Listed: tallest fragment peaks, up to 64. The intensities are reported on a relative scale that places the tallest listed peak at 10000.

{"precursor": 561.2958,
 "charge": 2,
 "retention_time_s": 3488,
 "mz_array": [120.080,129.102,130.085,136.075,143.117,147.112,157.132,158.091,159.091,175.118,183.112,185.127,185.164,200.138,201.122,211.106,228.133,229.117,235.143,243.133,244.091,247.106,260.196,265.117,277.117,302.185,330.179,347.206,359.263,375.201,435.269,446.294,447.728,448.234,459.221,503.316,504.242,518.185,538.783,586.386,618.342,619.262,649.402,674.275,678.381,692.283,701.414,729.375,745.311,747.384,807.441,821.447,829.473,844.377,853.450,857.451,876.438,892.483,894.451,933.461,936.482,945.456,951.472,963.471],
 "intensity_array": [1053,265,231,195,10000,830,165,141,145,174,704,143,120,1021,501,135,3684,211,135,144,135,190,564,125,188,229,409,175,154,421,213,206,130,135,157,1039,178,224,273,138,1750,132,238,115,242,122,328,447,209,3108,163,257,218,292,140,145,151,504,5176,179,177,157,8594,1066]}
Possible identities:
- (+57.02)-LGFEDGSVLK, probability 0.60
Precursor neutral mass: 1120.577 Da
Marked peaks: y1 +K 147.11, y2 +L 260.20, y3 +V 359.26, y4 +S 446.29, y5 +G 503.32, y6 +D 618.34, y7 +E 747.38, y8 +F 894.45, y8²⁺ 447.73, y9 +G 951.47, b2 +(+57.02)-LG 228.13, b3 +F 375.20, b4 +E 504.24, b5 +D 619.26, y1-H2O 129.10, y1-NH3 130.09, y7-H2O 729.38, y8-H2O 876.44, y9-H2O 933.46, b7-H2O 745.31, b8-H2O 844.38, a1 143.12, a2 200.14, a3 347.21, internal FE 277.12, immonium F 120.08

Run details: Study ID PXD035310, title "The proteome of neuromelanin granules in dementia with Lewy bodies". Derived from Homo sapiens. The protease here was trypsin. Measured on Orbitrap Fusion Lumos (HCD).